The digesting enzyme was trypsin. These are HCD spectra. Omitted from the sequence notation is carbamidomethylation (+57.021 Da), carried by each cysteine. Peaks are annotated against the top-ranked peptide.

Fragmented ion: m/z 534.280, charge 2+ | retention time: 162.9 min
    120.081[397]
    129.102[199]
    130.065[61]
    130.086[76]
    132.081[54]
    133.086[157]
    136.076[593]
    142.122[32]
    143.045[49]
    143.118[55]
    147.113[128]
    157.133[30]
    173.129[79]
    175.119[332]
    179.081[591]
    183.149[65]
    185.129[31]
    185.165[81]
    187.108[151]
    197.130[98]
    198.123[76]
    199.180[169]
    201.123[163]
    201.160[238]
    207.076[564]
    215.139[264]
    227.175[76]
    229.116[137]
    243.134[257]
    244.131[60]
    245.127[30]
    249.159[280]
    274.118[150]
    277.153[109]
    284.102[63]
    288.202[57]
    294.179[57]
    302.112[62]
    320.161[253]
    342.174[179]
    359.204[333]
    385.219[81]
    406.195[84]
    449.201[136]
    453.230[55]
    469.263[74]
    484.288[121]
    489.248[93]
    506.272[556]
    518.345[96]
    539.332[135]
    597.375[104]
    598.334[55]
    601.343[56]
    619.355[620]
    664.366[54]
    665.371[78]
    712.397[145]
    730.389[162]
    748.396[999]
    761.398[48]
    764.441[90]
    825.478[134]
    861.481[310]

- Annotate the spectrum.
    175.119 y1 +R
  359.204 y3 +PS
  506.272 y4 +F
  619.355 y5 +I
  748.396 y6 +E
  861.481 y7 +I
  207.076 b1 +[Carbamyl]-Y
  320.161 b2 +I
  449.201 b3 +E
  245.127 y2-NH3
  342.174 y3-NH3
  489.248 y4-NH3
  601.343 y5-H2O
  730.389 y6-H2O
  179.081 a1
  215.139 internal IE-CO
  243.134 internal IE
  120.081 immonium F
  136.076 immonium Y

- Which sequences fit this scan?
  * [Carbamyl]-YIEIFPSR, 99%

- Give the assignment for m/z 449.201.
  The signal at m/z 449.201 corresponds to b3, namely the first 3 residues (YIE), charge 1+.